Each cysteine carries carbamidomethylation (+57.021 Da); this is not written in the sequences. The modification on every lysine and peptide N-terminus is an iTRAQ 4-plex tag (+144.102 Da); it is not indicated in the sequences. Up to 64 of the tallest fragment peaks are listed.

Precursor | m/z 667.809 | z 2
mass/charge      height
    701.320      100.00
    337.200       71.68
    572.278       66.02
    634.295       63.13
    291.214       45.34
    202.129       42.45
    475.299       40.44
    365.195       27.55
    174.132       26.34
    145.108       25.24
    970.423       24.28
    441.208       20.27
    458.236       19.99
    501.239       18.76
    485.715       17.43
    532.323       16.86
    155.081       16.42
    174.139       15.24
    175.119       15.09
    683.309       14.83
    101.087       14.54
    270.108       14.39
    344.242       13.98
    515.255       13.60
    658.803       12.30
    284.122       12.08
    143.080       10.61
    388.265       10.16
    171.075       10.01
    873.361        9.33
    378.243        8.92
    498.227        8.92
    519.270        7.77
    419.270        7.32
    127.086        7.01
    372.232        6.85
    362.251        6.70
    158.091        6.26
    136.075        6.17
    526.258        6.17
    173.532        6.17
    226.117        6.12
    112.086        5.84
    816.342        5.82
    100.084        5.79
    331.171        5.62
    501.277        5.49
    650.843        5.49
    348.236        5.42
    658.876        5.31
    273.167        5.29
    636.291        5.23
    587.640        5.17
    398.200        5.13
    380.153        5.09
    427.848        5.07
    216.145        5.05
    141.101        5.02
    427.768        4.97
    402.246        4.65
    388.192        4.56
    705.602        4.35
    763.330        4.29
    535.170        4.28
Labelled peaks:
* 112.086 = imm(R-NH3)
* 127.086 = int. PG-CO
* 136.075 = imm(Y)
* 145.108 = tag ion
* 155.081 = int. PG
* 158.091 = y(1)-NH3
* 174.139 = a(1)
* 175.119 = y(1)
* 202.129 = b(1)
* 270.108 = int. PGD
* 284.122 = int. PGE
* 337.200 = a(2)
* 365.195 = b(2)
* 441.208 = y(4)-NH3
* 458.236 = y(4)
* 485.715 = y(10)++
* 498.227 = y(5)-NH3
* 515.255 = y(5)
* 519.270 = b(4)
* 572.278 = y(6)
* 634.295 = b(5)
* 658.803 = prec-H2O++
* 683.309 = y(7)-H2O
* 701.320 = y(7)
* 763.330 = b(6)
* 816.342 = y(8)
* 873.361 = y(9)
* 970.423 = y(10)
Proposed peptide: GYPGDEGGPGER [very strong]
Elemental formula: C53[13C]3H83N16[15N]O21; Matched intensity: 65%; Backbone bonds with an ion: 9 of 11; Source protein: Collagen alpha-3(VI) chain (COL6A3, P12111); Location: 2062-2073; Measured neutral mass: 1333.603 Da; Order not fixed by the main ion series: P9-E11

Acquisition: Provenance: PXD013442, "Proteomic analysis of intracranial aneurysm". organism=Homo sapiens. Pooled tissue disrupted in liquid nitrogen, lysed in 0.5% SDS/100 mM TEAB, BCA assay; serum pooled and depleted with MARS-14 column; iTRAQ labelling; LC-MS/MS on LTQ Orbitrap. Conditions of this sample: material: brain vessel tissue; groups in itraq mix: control and three intracranial aneurysm subgroups (pooled). Enzymatic digestion was performed using trypsin. Setup: LTQ Orbitrap, HCD.